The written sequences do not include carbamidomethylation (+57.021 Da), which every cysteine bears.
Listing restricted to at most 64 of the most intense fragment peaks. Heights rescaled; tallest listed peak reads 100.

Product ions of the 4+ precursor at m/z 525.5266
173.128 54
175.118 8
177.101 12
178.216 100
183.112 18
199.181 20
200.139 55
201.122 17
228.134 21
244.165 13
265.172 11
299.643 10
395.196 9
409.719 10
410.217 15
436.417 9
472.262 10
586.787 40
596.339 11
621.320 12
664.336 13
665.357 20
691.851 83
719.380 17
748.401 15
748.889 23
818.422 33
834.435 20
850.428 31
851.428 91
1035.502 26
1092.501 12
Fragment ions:
  175.12 y1
  719.38 y5
  850.43 y6
  1035.50 y8
  586.79 y9++
  691.85 y11++
  748.40 y12++
  834.44 y14++
  228.13 b2
  200.14 a2
Top candidate: NLGFTAIPLHGQMSQSK[GG]R - 99%
Modifications: a diglycine remnant of ubiquitin on K17
Chemical formula: C90H147N29O27S
Share of listed intensity explained: 38%
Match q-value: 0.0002
Observed mass: 2098.077 Da

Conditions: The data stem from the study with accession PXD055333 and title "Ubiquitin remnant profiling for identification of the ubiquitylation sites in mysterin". The biological source of the sample is Homo sapiens. Recorded for this sample: strain: HEK293T; material: cells; genotype: mysterin ATPase mutant (K2426A/K2775A) overexpression; extract: K-ε-GG ubiquitin remnant peptide enrichment. Enzyme used for proteolysis: trypsin. MS/MS on Orbitrap Fusion Lumos, fragmentation by HCD.